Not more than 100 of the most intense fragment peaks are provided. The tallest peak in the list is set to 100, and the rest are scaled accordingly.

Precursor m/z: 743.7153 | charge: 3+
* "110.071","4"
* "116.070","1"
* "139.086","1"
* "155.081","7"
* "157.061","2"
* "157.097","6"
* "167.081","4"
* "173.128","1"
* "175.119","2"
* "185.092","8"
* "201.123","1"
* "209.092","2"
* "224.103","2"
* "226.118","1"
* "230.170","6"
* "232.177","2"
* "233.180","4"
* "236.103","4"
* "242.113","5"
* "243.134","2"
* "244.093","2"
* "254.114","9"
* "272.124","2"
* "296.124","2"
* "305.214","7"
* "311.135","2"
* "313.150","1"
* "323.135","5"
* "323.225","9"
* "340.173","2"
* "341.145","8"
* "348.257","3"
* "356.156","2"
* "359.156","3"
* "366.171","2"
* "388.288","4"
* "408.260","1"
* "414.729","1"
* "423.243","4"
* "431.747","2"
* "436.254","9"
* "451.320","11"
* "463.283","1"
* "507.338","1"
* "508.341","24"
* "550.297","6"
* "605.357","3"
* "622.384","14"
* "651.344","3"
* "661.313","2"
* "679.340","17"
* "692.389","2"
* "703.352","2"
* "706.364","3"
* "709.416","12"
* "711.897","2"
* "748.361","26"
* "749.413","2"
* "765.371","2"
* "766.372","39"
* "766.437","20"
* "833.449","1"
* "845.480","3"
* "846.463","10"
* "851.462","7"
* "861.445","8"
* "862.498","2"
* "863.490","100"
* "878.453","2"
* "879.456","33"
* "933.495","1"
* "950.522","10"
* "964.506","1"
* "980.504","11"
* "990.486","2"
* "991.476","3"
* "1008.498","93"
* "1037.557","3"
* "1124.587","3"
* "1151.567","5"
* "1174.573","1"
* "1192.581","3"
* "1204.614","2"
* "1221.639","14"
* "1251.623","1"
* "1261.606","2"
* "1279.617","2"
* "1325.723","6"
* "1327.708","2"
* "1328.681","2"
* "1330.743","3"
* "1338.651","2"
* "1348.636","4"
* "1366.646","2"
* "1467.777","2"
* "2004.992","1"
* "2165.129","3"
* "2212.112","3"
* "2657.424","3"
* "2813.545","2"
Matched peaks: 155.081 -> internal-PG | 157.097 -> internal-PS-CO | 167.081 -> internal-PS-H2O | 173.128 -> internal-SL-CO | 185.092 -> internal-PS | 201.123 -> internal-SL | 224.103 -> internal-SPG-H2O | 242.113 -> internal-SPG | 243.134 -> internal-LE | 244.093 -> internal-NE | 254.114 -> internal-PSS-H2O | 272.124 -> internal-PSS | 305.214 -> intact tag | 356.156 -> internal-PGSN | 359.156 -> internal-PSSS | 408.260 -> a(1) | 423.243 -> y(6)-H2O^2+ | 436.254 -> b(1) | 451.320 -> y(1) | 508.341 -> y(2) | 550.297 -> b(2) | 605.357 -> y(3)-NH3 | 622.384 -> y(3) | 651.344 -> a(3) | 679.340 -> b(3) | 692.389 -> y(4)-NH3 | 709.416 -> y(4) | 748.361 -> b(4)-H2O | 749.413 -> y(5)-NH3 | 766.372 -> b(4) | 766.437 -> y(5) | 845.480 -> y(6)-H2O | 846.463 -> y(6)-NH3 | 851.462 -> a(5) | 861.445 -> b(5)-H2O | 863.490 -> y(6) | 879.456 -> b(5) | 933.495 -> y(7)-NH3 | 950.522 -> y(7) | 980.504 -> a(6) | 990.486 -> b(6)-H2O | 991.476 -> b(6)-NH3 | 1008.498 -> b(6) | 1037.557 -> y(8) | 1124.587 -> y(9) | 1174.573 -> b(8)-H2O | 1192.581 -> b(8) | 1204.614 -> y(10)-NH3 | 1221.639 -> y(10) | 1251.623 -> a(9) | 1261.606 -> b(9)-H2O | 1279.617 -> b(9) | 1338.651 -> a(10) | 1348.636 -> b(10)-H2O | 1366.646 -> b(10)
What it could be:
* (tmtpro)-MNESLEPSSSPGSNGK(tmtpro) [very strong, 99%]
Modified residues: a TMTpro tag on the N-terminus and a TMTpro tag on K16; Chemical formula: C80[13C]14H155N21[15N]4O34S; Monoisotopic mass: 2228.1240 Da; Precursor mass error: +0.0 ppm; Matched intensity: 83%; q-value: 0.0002; From protein: GTP-binding protein Rab-3D (Rab3d, Q63942); Order taken from the database: none

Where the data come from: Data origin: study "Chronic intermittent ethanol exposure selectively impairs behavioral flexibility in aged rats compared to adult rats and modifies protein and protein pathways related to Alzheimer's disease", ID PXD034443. The sample comes from Rattus norvegicus. Conditions of this sample: material: hippocampus; time: aged (70 weeks old at start); tmt mix: ethanol gavage and water gavage rats; fraction: 21. Digestion protease: trypsin. The peptides were measured on Q Exactive HF.